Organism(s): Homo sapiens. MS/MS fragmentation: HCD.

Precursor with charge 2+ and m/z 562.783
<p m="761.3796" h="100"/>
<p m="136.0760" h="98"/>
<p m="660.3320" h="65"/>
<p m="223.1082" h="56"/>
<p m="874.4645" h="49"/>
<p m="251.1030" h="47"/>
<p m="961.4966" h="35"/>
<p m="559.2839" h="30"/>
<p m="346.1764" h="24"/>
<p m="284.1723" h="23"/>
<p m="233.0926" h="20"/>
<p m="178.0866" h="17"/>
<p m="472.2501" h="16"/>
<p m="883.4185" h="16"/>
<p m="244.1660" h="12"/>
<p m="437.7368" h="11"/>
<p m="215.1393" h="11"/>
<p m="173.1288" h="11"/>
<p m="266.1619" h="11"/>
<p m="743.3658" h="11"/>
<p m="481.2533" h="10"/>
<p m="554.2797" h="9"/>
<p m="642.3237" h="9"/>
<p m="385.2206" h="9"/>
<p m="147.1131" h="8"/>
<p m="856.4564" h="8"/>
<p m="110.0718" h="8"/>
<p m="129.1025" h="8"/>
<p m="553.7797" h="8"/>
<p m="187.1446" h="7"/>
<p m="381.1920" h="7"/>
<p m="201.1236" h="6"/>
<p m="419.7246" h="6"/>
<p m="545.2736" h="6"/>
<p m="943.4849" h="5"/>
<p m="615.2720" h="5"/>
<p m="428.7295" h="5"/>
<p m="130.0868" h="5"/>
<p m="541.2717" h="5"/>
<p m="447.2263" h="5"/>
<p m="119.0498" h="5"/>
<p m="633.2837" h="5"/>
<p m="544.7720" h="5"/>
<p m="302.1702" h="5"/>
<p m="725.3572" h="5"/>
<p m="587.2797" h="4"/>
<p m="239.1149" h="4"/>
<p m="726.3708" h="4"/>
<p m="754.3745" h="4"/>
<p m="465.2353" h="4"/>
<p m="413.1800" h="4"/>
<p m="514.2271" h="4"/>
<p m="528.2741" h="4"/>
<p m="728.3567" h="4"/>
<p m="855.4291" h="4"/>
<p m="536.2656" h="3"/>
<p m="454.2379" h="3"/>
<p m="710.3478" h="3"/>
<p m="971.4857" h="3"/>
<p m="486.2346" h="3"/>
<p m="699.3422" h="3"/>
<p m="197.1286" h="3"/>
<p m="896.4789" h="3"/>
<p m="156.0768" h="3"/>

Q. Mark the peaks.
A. 110.0718 = imm(H); 129.1025 = y1-H2O; 130.0868 = y1-NH3; 136.0760 = imm(Y); 147.1131 = y1; 173.1288 = internal SL-CO; 187.1446 = internal LT-CO; 197.1286 = internal LT-H2O; 201.1236 = internal SL; 215.1393 = internal LT; 223.1082 = a2; 233.0926 = b2-H2O; 239.1149 = internal TH; 251.1030 = b2; 266.1619 = y2-H2O; 284.1723 = y2; 302.1702 = internal SLT; 346.1764 = b3-H2O; 381.1920 = y7 2+; 385.2206 = y3; 413.1800 = internal SSTH; 428.7295 = y8-H2O 2+; 437.7368 = y8 2+; 447.2263 = b4-H2O; 454.2379 = y4-H2O; 465.2353 = b4; 472.2501 = y4; 481.2533 = y9 2+; 541.2717 = y5-H2O; 553.7797 = precursor-H2O 2+; 554.2797 = precursor-H2O 2+ isotope; 559.2839 = y5; 642.3237 = y6-H2O; 660.3320 = y6; 743.3658 = y7-H2O; 761.3796 = y7; 856.4564 = y8-H2O; 874.4645 = y8; 943.4849 = y9-H2O; 961.4966 = y9

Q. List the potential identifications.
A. YSLTTSSTHK - 99%

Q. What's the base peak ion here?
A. m/z 761.3796 is labelled y7, which refers to the last 7 residues (TTSSTHK), charge 1+.

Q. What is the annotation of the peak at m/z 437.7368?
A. The peak at m/z 437.7368 is y8 2+: the last 8 residues (LTTSSTHK), charge 2+.

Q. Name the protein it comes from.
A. Ras-related protein Rab-40A (RAB40A, Q8WXH6), residues 241 to 250; the same sequence is also encoded elsewhere (other genes: 2).